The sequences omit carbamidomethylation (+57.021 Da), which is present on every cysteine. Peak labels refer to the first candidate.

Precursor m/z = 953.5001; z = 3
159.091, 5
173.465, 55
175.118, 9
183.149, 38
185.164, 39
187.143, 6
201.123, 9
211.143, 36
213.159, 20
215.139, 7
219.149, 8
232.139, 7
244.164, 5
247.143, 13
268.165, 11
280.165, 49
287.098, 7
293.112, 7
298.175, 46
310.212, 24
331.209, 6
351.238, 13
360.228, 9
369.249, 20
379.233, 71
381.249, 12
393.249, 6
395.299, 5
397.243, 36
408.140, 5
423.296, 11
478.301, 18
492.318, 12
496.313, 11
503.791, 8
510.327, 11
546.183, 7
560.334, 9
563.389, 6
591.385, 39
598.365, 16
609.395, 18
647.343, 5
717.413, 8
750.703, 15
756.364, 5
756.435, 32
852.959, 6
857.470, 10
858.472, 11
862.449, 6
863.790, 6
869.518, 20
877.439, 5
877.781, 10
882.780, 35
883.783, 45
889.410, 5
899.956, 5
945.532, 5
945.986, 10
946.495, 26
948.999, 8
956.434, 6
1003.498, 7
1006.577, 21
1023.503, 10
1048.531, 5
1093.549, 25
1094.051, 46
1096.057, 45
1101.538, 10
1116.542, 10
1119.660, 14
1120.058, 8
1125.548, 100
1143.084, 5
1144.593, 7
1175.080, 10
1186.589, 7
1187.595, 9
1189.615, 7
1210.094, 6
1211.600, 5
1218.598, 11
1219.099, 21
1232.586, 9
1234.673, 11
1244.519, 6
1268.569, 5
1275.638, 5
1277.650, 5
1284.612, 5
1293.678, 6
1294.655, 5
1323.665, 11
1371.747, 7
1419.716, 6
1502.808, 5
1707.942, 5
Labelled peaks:
y1 +R 175.12
y2 +G 232.14
y3 +V 331.21
y6 +PAV 598.37
y8 +GT 756.44
y9 +I 869.52
y10 +H 1006.58
y10(2+) 503.79
y11 +I 1119.66
y11(2+) 560.33
y13 +HD 1371.75
y16(2+) +YGL 852.96
y18(2+) +GE 945.99
y19(2+) +D 1003.50
y21(2+) +PM(ox) 1125.55
y22(2+) +V 1175.08
y23(2+) +S 1218.60
y25(2+) +PL 1323.67
y25(3+) 882.78
b2 +VL 213.16
b3 +P 310.21
b4 +L 423.30
b5 +S 510.33
b6 +V 609.40
y21-CH4SO(2+) 1093.55
y21-H2O(2+) 1116.54
y22-CH4SO(2+) 1143.08
y23-NH3(2+) 1210.09
b5-H2O 492.32
b6-H2O 591.39
a2 185.16
a4 395.30
internal PAV 268.17
internal PLS-H2O 280.17
internal PLS 298.18
internal PLSV 397.24
internal PM(ox)DGE 546.18
y21-CH4SO(2+) M+1 1094.05
y23(2+) M+1 1219.10
Peptide call: VLPLSVPM(ox)DGEYGLHDIHIGTPAVVGR [50%] / VLPLSVPM(ox)DGEYGLHDLHIGTPAVVGR [50%]
Mass alone cannot separate the I and L versions.
Precursor neutral mass: 2857.478 Da

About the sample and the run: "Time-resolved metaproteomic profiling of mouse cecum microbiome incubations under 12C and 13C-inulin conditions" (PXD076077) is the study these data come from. Protein cleavage by trypsin. The mass spectrometer used was Orbitrap Fusion, with HCD as the fragmentation method.